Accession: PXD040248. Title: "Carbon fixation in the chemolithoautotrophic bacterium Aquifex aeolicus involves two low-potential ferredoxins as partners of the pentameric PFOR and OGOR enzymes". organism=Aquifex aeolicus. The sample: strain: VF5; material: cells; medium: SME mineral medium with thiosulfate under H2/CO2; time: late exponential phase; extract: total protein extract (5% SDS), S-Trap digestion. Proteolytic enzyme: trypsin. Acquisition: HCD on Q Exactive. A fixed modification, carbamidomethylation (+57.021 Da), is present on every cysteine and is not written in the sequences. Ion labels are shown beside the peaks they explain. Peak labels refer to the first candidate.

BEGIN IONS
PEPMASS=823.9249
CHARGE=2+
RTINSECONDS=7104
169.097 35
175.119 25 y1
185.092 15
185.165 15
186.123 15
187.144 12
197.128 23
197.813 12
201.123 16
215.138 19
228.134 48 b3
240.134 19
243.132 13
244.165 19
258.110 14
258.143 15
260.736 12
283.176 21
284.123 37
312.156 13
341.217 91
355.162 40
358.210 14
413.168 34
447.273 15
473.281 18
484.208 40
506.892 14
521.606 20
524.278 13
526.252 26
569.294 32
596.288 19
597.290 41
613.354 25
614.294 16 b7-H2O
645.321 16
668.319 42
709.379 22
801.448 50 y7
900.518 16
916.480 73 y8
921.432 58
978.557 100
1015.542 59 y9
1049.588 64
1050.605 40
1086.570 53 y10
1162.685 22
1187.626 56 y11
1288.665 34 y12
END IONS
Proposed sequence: LGGMTTAVDTSPDLLR [firm]
Formula: C69H119N19O25S | Calculated monoisotopic mass: 1645.8345 Da | Error: +0.4 ppm | Explained intensity: 27% | From protein: ATP-dependent zinc metalloprotease FtsH (ftsH, O67077) | Species: Aquifex aeolicus | Measured neutral mass: 1645.835 Da | Termini: one end was not made by the enzyme